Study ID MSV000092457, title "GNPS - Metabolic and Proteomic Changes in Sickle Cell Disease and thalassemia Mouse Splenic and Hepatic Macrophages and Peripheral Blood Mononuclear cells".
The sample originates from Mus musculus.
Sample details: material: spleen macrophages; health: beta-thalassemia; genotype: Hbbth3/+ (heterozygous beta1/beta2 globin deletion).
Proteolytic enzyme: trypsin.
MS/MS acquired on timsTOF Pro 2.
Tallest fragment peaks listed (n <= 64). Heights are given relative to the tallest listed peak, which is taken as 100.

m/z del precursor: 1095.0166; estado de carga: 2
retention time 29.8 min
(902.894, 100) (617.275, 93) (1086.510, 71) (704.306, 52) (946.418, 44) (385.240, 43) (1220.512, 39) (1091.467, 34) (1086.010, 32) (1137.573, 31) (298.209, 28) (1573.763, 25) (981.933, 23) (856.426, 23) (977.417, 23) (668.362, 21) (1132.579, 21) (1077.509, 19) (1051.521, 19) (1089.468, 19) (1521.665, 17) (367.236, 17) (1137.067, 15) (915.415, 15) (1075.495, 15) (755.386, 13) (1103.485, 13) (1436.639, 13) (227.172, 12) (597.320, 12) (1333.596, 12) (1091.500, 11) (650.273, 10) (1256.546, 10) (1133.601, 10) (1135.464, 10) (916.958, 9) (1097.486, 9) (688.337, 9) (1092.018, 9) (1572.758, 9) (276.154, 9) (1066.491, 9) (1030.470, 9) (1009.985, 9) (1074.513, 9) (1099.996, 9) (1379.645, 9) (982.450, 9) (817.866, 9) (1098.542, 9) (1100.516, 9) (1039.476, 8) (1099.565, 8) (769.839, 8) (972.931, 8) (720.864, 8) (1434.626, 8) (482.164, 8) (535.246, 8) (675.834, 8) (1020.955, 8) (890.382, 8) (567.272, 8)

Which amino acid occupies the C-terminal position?
K (lysine).

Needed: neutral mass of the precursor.
2188.019 Da, i.e. (m/z − 1.00728) × 2.

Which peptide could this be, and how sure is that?
1. LLASPDASTLENSWSPDEEK (near certain, 99%)

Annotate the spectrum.
902.894 = y16++ | 617.275 = y5 | 1086.510 = p-NH3++ | 704.306 = y6 | 946.418 = y17++ | 385.240 = b4 | 1220.512 = y10 | 1091.467 = y9 | 1086.010 = p-H2O++ | 298.209 = b3 | 981.933 = y18++ | 856.426 = b9 | 977.417 = y8 | 668.362 = b7 | 1521.665 = y13 | 367.236 = b4-H2O | 755.386 = b8 | 227.172 = b2 | 597.320 = b6 | 1333.596 = y11 | 1572.758 = b15 | 276.154 = y2 | 972.931 = y18-H2O++ | 1434.626 = y12 | 890.382 = y7